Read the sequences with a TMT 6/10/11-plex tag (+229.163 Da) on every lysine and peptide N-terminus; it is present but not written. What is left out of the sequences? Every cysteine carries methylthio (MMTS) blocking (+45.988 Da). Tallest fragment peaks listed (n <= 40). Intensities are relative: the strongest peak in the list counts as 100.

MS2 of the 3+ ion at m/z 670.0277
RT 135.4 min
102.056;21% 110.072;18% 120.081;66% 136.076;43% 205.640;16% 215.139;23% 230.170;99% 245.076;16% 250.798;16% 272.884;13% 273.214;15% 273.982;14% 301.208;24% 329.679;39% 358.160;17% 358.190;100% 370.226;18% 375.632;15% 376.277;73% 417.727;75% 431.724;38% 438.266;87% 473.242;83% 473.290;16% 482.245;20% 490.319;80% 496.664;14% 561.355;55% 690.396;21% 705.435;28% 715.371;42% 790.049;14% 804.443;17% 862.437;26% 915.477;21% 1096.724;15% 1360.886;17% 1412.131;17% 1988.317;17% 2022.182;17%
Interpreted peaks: y1 (376.277) | y2 (490.319) | y3 (561.355) | y4 (690.396) | y5 (804.443) | b1 (301.208) | b2 (438.266) | b4^2 (329.679) | b5 (715.371) | b5^2 (358.190) | b6 (862.437) | b6^2 (431.724) | b7^2 (482.245) | y2-NH3 (473.290) | y6-NH3 (915.477) | b7-H2O^2 (473.242) | a1 (273.214) | internal TL (215.139) | immonium E (102.056) | immonium H (110.072) | immonium F (120.081) | immonium Y (136.076) | intact tag (230.170)
Possible identities:
- AHYGGFTLQNEANK (almost certain)
PTMs: only the fixed ones
Calculated monoisotopic mass: 2007.0580 Da
Explained intensity: 75%
Bond coverage: 11 of 13
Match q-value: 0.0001
Protein: Fibrinogen beta chain (FGB, G1T0W8)
Neutral mass: 2007.061 Da

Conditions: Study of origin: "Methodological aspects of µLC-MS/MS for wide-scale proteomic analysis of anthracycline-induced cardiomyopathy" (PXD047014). Species: Oryctolagus cuniculus. The sample: strain: New Zealand White; material: left ventricular myocardium; tmt channels: daunorubicin-treated and saline control, 3 animals each. Digestion was done with trypsin. Which instrument and fragmentation? Q Exactive and HCD.